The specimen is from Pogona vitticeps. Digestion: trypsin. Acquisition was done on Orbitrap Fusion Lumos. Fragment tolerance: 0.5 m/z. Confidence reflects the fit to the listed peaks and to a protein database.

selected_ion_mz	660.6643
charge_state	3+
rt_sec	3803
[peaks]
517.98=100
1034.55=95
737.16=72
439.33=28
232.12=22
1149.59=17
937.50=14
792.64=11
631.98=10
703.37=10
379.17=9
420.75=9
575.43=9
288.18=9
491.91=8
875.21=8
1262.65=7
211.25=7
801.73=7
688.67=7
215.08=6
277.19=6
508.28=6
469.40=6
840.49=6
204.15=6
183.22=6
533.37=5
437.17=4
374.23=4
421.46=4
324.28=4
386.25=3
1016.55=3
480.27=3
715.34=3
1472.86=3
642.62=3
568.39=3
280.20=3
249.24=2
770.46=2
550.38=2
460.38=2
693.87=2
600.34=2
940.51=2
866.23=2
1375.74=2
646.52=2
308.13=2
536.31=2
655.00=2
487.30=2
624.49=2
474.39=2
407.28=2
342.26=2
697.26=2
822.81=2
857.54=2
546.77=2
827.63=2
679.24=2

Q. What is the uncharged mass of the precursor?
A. 1978.971 Da [(m/z − 1.00728) × 3].

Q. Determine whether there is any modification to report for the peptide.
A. Yes, namely carbamidomethylation on C2.

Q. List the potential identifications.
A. AC[Carbamidomethyl]FEPLLDPPHGIFGPGR - 0.98

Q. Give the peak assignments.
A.
* 386.25 = y4
* 533.37 = y5 +F
* 646.52 = y6 +I
* 703.37 = y7 +G
* 840.49 = y8 +H
* 420.75 = y8^2
* 937.50 = y9 +P
* 469.40 = y9^2
* 1034.55 = y10 +P
* 517.98 = y10^2
* 1149.59 = y11 +D
* 575.43 = y11^2
* 1262.65 = y12 +L
* 631.98 = y12^2
* 1375.74 = y13 +L
* 688.67 = y13^2
* 1472.86 = y14 +P
* 737.16 = y14^2
* 491.91 = y14^3
* 801.73 = y15^2 +E
* 379.17 = b3 +AC[Carbamidomethyl]F
* 508.28 = b4 +E
* 792.64 = y15-18^2
* 715.34 = b13-18^2
* 204.15 = a2
* 480.27 = a4
* 232.12 = y2 or b2
* 875.21 = y16^2 or b16^2

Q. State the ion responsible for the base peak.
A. The peak at m/z 517.98 is the ion y10^2, which here means the last 10 residues (PPHGIFGPGR), charge 2+.

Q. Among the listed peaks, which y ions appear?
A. y4, y5, y6, y7, y8, y9, y10, y11, y12, y13, y14 and y15.

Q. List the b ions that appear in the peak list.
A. b3 and b4.

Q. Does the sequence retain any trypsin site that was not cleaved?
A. Zero.